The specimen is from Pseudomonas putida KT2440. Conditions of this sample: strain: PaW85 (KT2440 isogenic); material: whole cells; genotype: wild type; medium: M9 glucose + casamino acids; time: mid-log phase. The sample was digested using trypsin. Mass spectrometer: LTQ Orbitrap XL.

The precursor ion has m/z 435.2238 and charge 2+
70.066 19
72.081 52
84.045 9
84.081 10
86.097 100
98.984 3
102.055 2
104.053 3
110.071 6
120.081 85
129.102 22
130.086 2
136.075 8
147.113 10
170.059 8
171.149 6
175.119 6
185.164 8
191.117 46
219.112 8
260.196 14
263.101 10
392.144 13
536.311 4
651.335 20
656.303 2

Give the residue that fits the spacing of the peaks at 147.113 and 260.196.
A residue mass of 113.084, that of leucine or isoleucine (L/I), matches the observed gap of 113.083.

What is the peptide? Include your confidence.
1. AFDFEIK [0.98]

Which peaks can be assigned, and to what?
mz,ion
84.045,imm E-H2O
84.081,imm K-NH3
86.097,imm L/I
102.055,imm E
120.081,imm F
129.102,y1-H2O
130.086,y1-NH3
147.113,y1
191.117,a2
219.112,b2
260.196,y2
263.101,internal FD
392.144,internal DFE
536.311,y4
651.335,y5

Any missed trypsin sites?
None.

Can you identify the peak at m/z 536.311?
m/z 536.311 represents y4, namely the last 4 residues (FEIK), charge 1+.

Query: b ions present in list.
b2.

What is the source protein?
Serine--tRNA ligase (serS, Q88FT2), residues 131 to 137.